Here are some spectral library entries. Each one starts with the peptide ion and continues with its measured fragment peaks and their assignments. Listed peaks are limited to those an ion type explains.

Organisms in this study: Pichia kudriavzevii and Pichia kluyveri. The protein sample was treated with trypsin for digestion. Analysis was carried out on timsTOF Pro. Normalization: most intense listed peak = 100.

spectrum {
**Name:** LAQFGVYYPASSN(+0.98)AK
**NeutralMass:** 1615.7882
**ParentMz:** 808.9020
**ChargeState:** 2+
* 313.1846|18 (b3)
* 333.1776|8 (y3)
* 420.2139|5 (y4)
* 460.2534|22 (b4)
* 499.2725|9 (b5-H2O)
* 500.2462|5 (b5-NH3)
* 517.2780|5 (b5)
* 578.2840|12 (y6)
* 588.3472|15 (a6)
* 616.3438|31 (b6)
* 657.3182|16 (y7-H2O)
* 675.3325|80 (y7)
* 751.4169|10 (a7)
* 752.3632|8 (y14²⁺)
* 779.4136|10 (b7)
* 838.3937|67 (y8)
* 942.4679|12 (b8)
* 1001.4573|100 (y9)
* 1093.5286|5 (b10-NH3)
* 1100.5398|11 (y10)
* 1157.5537|72 (y11)
* 1304.6146|21 (y12)
}
How sure: fairly confident

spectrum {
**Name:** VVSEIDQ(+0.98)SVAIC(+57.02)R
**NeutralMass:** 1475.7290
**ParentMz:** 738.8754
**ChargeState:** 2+
* 330.1662|9 (internal-SEI)
* 335.1507|16 (y2)
* 387.2258|3 (a4)
* 397.2048|10 (b4-H2O)
* 415.2234|15 (b4)
* 448.2361|11 (y3)
* 510.2941|6 (b5-H2O)
* 519.2728|54 (y4)
* 528.3018|20 (b5)
* 596.2847|5 (y10²⁺)
* 618.3370|25 (y5)
* 625.3277|5 (b6-H2O)
* 630.8013|3 (y11-H2O²⁺)
* 631.2929|4 (y11-NH3²⁺)
* 643.3416|3 (b6)
* 687.3624|3 (y6-H2O)
* 689.3333|5 (y12²⁺)
* 705.3755|35 (y6)
* 729.8688|11 (precursor-H2O²⁺)
* 754.3609|7 (b7-H2O)
* 772.3674|7 (b7)
* 816.4104|7 (y7-H2O)
* 834.4205|23 (y7)
* 859.4033|5 (b8)
* 940.4549|4 (b9-H2O)
* 941.4628|5 (b9-NH3)
* 949.4467|100 (y8)
* 1045.5215|3 (y9-NH3)
* 1062.5309|24 (y9)
* 1142.6134|4 (b11)
* 1174.5629|3 (y10-NH3)
* 1191.5851|5 (y10)
* 1278.6111|49 (y11)
* 1302.6221|4 (b12)
}
How sure: confident